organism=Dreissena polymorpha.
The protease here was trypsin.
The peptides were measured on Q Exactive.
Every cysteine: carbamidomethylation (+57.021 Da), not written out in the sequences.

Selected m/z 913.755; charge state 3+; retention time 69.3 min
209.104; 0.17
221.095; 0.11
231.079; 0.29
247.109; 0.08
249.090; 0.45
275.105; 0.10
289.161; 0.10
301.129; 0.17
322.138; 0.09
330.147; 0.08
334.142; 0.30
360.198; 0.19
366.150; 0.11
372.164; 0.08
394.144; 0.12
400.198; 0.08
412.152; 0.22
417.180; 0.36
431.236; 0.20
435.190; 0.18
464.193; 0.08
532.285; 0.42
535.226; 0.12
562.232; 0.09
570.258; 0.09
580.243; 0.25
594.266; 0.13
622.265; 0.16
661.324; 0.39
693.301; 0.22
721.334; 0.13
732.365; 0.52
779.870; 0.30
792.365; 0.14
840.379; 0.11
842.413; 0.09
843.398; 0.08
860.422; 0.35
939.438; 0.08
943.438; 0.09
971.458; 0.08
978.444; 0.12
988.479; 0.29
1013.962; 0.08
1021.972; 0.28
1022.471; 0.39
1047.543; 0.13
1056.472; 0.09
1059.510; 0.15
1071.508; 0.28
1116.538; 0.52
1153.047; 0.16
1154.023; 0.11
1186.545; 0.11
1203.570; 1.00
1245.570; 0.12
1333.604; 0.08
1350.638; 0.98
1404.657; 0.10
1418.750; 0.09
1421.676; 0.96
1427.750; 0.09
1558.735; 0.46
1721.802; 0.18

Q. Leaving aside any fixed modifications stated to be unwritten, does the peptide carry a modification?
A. Yes, the peptide bears oxidation on M3.

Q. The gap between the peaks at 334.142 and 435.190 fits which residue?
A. The interval measures 101.048 and matches threonine (T), residue mass 101.048.

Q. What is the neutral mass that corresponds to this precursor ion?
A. Take the m/z, subtract 1.00728, multiply what remains by 3, and you get 2738.243 Da.

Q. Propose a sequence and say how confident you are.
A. SVM[+15.9949]TYVSAYYHAFSGAQQAETAANR
How sure: firm

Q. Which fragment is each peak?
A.
- internal HA, 209.104
- internal M[+15.9949]T-CO, 221.095
- internal M[+15.9949]T-H2O, 231.079
- internal VM[+15.9949], 247.109
- internal M[+15.9949]T, 249.090
- y2, 289.161
- internal YH, 301.129
- internal SAY, 322.138
- b3, 334.142
- y3, 360.198
- internal YHA, 372.164
- internal M[+15.9949]TY-H2O, 394.144
- internal M[+15.9949]TY, 412.152
- b4-H2O, 417.180
- y4, 431.236
- b4, 435.190
- internal YYH, 464.193
- y5, 532.285
- internal AYYH, 535.226
- b5-H2O, 580.243
- y6, 661.324
- y7, 732.365
- y15^2, 779.870
- y8-H2O, 842.413
- y8-NH3, 843.398
- y8, 860.422
- y9-NH3, 971.458
- y18^2, 978.444
- y9, 988.479
- y19^2, 1021.972
- y19^2 iso1, 1022.471
- y10, 1059.510
- y20^2, 1071.508
- y11, 1116.538
- y12-NH3, 1186.545
- y12, 1203.570
- y13-NH3, 1333.604
- y13, 1350.638
- y14-NH3, 1404.657
- y14, 1421.676
- y15, 1558.735
- y16, 1721.802

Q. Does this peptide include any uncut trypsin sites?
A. It has none.